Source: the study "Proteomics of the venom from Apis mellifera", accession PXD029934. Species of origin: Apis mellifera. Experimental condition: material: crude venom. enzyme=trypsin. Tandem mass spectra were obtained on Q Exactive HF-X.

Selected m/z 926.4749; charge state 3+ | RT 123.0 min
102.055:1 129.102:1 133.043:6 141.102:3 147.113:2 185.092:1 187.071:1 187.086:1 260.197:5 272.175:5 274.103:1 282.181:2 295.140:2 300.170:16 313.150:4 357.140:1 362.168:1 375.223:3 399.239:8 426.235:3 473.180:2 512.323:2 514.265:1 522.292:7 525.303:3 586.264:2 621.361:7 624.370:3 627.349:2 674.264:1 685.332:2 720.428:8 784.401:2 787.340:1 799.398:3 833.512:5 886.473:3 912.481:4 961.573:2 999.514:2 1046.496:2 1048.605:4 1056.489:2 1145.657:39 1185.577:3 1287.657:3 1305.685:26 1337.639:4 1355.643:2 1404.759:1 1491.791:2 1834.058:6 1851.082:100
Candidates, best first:
- LWVLDN[+0.9840]GISGETSVC[+57.0215]PSQIVVFDLK, high
Molecular formula: C125H197N29O40S
Calculated mass: 2776.3993 Da
Error: +1.3 ppm
Intensity explained: 58%
Backbone bonds with an ion: 21 of 24
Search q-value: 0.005
Taxon: Apis mellifera
Observed mass: 2776.403 Da
Order taken from the database: L1-W2, N6-G7, G10-E11
Annotation:
* 102.055 = imm. E
* 129.102 = y1-H2O
* 133.043 = imm. C(cam)
* 147.113 = y1
* 185.092 = internal-PS
* 187.071 = internal-GE
* 260.197 = y2
* 272.175 = a2
* 274.103 = internal-SGE
* 295.140 = internal-PSQ-H2O
* 300.170 = b2
* 313.150 = internal-PSQ
* 362.168 = internal-VFD
* 375.223 = y3
* 399.239 = b3
* 426.235 = internal-PSQI
* 473.180 = internal-C[+57.0215]PSQ
* 512.323 = b4
* 514.265 = internal-WVLD
* 522.292 = y4
* 525.303 = internal-PSQIV
* 621.361 = y5
* 624.370 = internal-PSQIVV
* 627.349 = b5
* 720.428 = y6
* 799.398 = b7
* 833.512 = y7
* 912.481 = b8
* 961.573 = y8
* 999.514 = b9
* 1048.605 = y9
* 1145.657 = y10
* 1185.577 = b11
* 1305.685 = y11
* 1355.643 = b13-H2O
* 1404.759 = y12
* 1491.791 = y13